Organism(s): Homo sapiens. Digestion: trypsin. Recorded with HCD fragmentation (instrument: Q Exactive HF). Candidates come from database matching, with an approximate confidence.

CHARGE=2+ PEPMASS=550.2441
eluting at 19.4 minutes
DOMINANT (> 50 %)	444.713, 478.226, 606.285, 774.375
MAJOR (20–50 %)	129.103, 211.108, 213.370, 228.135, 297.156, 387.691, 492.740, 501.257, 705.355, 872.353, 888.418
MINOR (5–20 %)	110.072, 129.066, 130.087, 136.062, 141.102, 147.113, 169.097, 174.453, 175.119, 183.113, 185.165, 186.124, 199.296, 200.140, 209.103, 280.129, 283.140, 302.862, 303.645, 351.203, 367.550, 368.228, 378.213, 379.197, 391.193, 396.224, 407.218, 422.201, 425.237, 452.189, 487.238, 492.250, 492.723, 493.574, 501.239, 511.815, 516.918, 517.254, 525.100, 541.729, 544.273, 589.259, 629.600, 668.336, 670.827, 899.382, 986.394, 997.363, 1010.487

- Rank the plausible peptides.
  LNS[Phospho]VQSSER - high, 99%

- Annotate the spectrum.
  175.119 y1; 200.140 a2; 211.108 b2-NH3; 228.135 b2; 297.156 b3-H3PO4; 303.645 y5^2; 387.691 y7-H3PO4^2; 391.193 y3; 396.224 b4-H3PO4; 444.713 y8-H3PO4^2; 478.226 y4; 501.257 prec-H3PO4^2; 541.729 prec-NH3^2; 589.259 y5-NH3; 606.285 y5; 705.355 y6; 774.375 y7-H3PO4; 872.353 y7; 888.418 y8-H3PO4; 986.394 y8

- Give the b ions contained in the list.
  b2.

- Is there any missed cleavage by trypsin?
  No site was missed.

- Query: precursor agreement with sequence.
  With a calculated m/z of 550.2426, the error comes to +2.7 ppm.

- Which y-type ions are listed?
  y1, y3, y4, y5, y6, y7 and y8.